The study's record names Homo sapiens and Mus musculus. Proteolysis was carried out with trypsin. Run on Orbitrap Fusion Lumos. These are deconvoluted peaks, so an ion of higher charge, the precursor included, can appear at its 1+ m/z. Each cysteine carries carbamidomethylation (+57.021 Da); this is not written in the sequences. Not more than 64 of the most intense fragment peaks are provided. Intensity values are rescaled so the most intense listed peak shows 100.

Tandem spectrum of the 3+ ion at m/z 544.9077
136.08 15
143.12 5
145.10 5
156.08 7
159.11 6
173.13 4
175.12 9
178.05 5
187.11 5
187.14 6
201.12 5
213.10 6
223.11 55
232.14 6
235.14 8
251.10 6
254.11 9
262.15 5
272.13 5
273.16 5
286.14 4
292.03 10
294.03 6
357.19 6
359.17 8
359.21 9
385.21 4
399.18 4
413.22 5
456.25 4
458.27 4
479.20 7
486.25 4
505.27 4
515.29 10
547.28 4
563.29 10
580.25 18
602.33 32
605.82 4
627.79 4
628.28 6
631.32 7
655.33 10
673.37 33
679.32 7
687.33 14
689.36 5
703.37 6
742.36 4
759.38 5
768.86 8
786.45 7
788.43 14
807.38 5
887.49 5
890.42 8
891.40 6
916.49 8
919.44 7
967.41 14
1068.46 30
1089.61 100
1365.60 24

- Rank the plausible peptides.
  SYQSVTCQVTHEGH
Reliability: secure

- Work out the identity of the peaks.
  136.08 -> imm Y; 156.08 -> y(1); 213.10 -> y(2); 223.11 -> a(2); 251.10 -> b(2); 479.20 -> y(4); 580.25 -> y(5); 627.79 -> y(11)++; 679.32 -> y(6); 807.38 -> y(7); 967.41 -> y(8); 1068.46 -> y(9); 1365.60 -> y(12)-NH3